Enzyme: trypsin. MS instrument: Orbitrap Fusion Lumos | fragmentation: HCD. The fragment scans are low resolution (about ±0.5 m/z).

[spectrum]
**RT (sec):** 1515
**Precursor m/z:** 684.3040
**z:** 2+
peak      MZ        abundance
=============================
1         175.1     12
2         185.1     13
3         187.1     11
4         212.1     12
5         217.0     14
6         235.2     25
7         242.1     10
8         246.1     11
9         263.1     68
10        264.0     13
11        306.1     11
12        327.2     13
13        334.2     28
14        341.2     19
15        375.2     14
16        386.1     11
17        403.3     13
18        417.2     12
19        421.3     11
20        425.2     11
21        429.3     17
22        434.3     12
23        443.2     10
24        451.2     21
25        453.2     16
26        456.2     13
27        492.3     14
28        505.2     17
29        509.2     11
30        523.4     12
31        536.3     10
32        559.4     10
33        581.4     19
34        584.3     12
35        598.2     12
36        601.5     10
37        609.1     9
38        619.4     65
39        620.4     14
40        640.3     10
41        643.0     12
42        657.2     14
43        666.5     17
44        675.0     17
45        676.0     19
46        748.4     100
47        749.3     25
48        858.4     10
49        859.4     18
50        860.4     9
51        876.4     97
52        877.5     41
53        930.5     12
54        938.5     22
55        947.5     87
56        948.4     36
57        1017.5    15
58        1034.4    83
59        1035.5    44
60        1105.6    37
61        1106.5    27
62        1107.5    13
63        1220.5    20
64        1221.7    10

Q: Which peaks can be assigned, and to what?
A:
m/z 175.1: y(1)
m/z 434.3: y(3)
m/z 505.2: y(4)
m/z 619.4: y(5)
m/z 748.4: y(6)
m/z 876.4: y(7)
m/z 947.5: y(8)
m/z 1034.4: y(9)
m/z 1105.6: y(10)
m/z 1220.5: y(11)
m/z 263.1: b(2)
m/z 334.2: b(3)
m/z 421.3: b(4)
m/z 492.3: b(5)
m/z 417.2: y(3)-NH3
m/z 859.4: y(7)-NH3
m/z 930.5: y(8)-NH3
m/z 1017.5: y(9)-NH3
m/z 235.2: a(2)
m/z 306.1: y(2) or a(3)
m/z 860.4: y(7)-NH3 isotope
m/z 877.5: y(7) isotope
m/z 948.4: y(8) isotope
m/z 1035.5: y(9) isotope
m/z 1106.5: y(10) isotope
m/z 1221.7: y(11) isotope

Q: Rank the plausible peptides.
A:
1) FDASAQENAQMR | 99%

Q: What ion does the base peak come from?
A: The identity of the m/z 748.4 peak is y(6): the last 6 residues (ENAQMR), charge 1+.

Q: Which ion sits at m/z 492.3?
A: m/z 492.3 is identified as b(5), representing the first 5 residues (FDASA), charge 1+.

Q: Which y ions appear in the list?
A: y1, y3, y4, y5, y6, y7, y8, y9, y10 and y11.